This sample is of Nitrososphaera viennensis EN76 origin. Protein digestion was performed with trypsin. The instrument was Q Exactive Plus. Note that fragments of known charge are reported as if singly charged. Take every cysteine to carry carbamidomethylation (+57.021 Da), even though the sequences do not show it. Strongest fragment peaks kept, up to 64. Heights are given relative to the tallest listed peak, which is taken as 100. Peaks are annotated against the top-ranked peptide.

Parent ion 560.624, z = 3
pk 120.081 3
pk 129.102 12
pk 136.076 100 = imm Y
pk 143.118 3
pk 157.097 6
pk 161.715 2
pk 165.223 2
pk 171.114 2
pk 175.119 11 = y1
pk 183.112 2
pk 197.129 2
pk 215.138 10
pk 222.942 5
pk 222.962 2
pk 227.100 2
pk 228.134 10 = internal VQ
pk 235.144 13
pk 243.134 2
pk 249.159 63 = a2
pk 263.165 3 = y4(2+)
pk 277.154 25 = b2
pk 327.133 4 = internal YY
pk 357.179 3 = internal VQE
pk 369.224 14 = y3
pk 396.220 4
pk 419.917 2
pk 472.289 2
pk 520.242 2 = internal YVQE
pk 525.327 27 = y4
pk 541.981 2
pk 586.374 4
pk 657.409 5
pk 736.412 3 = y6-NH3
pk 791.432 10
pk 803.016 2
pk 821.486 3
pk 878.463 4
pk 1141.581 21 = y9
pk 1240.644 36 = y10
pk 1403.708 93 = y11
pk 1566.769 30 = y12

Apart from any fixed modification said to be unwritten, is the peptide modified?
The answer is no.

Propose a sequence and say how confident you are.
IYYVQEMIDRPPR
Certainty: almost certain, 99%

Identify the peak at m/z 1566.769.
m/z 1566.769 represents y12, namely the last 12 residues (YYVQEMIDRPPR), charge 1+.